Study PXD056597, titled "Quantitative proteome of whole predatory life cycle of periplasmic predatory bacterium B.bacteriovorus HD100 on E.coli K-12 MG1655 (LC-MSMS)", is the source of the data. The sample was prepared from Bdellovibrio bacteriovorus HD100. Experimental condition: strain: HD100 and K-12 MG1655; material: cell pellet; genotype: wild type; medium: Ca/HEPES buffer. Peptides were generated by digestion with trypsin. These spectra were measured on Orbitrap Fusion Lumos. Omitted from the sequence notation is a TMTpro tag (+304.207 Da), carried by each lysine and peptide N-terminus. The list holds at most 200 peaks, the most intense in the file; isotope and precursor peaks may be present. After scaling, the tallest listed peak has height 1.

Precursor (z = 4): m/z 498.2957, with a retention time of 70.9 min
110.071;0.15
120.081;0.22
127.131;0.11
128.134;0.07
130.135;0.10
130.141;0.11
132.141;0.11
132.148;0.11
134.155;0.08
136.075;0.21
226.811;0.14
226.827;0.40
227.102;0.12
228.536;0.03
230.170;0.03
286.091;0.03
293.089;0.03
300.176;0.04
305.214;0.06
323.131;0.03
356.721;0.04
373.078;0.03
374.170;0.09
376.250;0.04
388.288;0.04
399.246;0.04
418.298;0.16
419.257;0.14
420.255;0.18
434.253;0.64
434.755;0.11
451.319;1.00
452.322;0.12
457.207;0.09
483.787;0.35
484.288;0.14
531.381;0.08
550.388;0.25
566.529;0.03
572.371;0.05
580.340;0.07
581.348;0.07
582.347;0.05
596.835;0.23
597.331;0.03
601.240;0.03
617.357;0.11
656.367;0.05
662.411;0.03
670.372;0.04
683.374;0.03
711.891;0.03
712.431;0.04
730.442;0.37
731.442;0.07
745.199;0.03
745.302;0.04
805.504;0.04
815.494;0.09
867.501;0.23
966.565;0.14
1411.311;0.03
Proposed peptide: NPTLHVPEFTVK
Posterior probability: 99%
Error: -0.4 ppm
Matched intensity: 70%
Cleavages seen: 9 of 11
Precursor neutral mass: 1989.154 Da
Peaks accounted for: [(451.319, "y1"), (550.388, "y2"), (419.257, "b1"), (617.357, "b3"), (730.442, "b4"), (867.501, "b5"), (434.253, "b5^2"), (966.565, "b6"), (483.787, "b6^2"), (596.835, "b8^2"), (670.372, "b9^2"), (712.431, "b4-H2O"), (711.891, "b10-H2O^2"), (227.102, "internal PE"), (374.170, "internal PEF"), (110.071, "H immonium"), (120.081, "F immonium"), (305.214, "tag ion"), (127.131, "reporter"), (128.134, "reporter"), (130.135, "reporter"), (130.141, "reporter"), (132.141, "reporter"), (132.148, "reporter"), (134.155, "reporter"), (434.755, "b5^2 M+1"), (452.322, "y1 M+1"), (484.288, "b6^2 M+1"), (731.442, "b4 M+1")]